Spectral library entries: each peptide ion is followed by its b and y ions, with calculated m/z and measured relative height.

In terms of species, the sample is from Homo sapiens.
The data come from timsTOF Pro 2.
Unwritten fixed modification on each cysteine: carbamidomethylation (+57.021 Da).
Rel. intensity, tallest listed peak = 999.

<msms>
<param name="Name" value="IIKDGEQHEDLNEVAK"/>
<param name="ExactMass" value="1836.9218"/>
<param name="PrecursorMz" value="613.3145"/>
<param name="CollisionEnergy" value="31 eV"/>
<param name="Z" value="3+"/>
<x>218.150 227.175 317.218 461.243 525.764 527.762 560.304 583.278 591.791 656.312 656.361 673.388 684.823 696.841 742.337 761.363 784.420 788.415 806.384 810.897 846.415 862.926 917.457 1050.521 1054.516 1165.548 1278.632 1368.639</x>
<relInt>375 233 236 358 342 239 71 24 320 193 510 160 383 320 850 293 233 252 999 282 252 939 280 106 290 182 220 136</relInt>
<label>"y2" "b2" "y3" "b8++" "b9++" "y9++" "y5" "b10++" "y10++" "y11++" "b6" "y6" "y12++" "b12++" "y13++" "b13++" "b7" "y7" "y14++" "b14++" "b15++" "y15++" "y8" "b9" "y9" "b10" "b11" "y12"</label>
</msms>

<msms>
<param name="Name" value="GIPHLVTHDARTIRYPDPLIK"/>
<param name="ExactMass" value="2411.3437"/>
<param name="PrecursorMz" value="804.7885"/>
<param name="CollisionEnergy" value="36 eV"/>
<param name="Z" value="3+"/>
<x>470.334 718.425 721.928 784.444 855.484 948.029 970.510 972.016 1001.578 1004.571 1020.542 1073.100 1077.084 1121.626 1133.626</x>
<relInt>999 310 382 198 108 225 315 441 189 234 266 562 405 540 410</relInt>
<label>"y4" "b7" "y12++" "b14++" "b8" "y16++" "b9" "b17++" "y8" "y17++" "b18++" "y18++" "b19++" "y19++" "b20++"</label>
</msms>

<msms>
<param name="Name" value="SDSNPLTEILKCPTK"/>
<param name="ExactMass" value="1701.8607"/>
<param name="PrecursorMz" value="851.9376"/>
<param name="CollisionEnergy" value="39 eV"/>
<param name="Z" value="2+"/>
<x>345.213 404.141 501.194 505.244 614.278 633.339 715.326 746.423 844.368 859.507 957.452 988.550 1070.536 1089.597 1299.734 1358.662</x>
<relInt>899 753 407 515 784 630 891 546 292 584 507 415 999 638 69 653</relInt>
<label>"y3" "b4" "b5" "y4" "b6" "y5" "b7" "y6" "b8" "y7" "b9" "y8" "b10" "y9" "y11" "b12"</label>
</msms>